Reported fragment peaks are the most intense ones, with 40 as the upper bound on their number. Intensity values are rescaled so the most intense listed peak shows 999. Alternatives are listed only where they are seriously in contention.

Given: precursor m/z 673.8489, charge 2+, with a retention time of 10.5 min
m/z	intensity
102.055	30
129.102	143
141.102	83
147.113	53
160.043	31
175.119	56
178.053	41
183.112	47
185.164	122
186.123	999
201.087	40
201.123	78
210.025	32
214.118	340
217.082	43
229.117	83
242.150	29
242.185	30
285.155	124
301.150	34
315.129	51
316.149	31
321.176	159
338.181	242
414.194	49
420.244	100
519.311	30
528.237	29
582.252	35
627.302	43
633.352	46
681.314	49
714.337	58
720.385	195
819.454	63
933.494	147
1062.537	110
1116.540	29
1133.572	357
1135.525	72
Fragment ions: 147.113 [y1]; 321.176 [y3]; 420.244 [y4]; 519.311 [y5]; 633.352 [y6]; 720.385 [y7]; 819.454 [y8]; 933.494 [y9]; 1062.537 [y10]; 1133.572 [y11]; 214.118 [b2]; 285.155 [b3]; 414.194 [b4]; 528.237 [b5]; 627.302 [b6]; 714.337 [b7]; 129.102 [y1-H2O]; 1116.540 [y11-NH3]; 186.123 [a2]; 201.087 [int(AE)]; 301.150 [int(NVS)]; 315.129 [int(AEN)]; 102.055 [immonium E]
Call: [Carbamidomethyl]-GVAENVSNVVSSK
Est. probability: 70%
Runners-up: anything else 30%
Precursor neutral mass: 1345.683 Da

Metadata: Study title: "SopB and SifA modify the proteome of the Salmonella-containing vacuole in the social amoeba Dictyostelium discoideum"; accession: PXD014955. Species listed for the study: Dictyostelium discoideum and Salmonella enterica subsp. enterica serovar Typhimurium str. 14028S. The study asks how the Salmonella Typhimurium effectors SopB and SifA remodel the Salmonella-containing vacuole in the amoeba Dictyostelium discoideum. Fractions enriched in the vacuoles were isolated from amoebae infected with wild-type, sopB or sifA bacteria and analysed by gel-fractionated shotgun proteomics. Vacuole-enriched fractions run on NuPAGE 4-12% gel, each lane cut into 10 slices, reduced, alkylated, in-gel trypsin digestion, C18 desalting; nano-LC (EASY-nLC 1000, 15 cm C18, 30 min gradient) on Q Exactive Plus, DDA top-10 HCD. The digest was prepared with trypsin. Ions fragmented via HCD.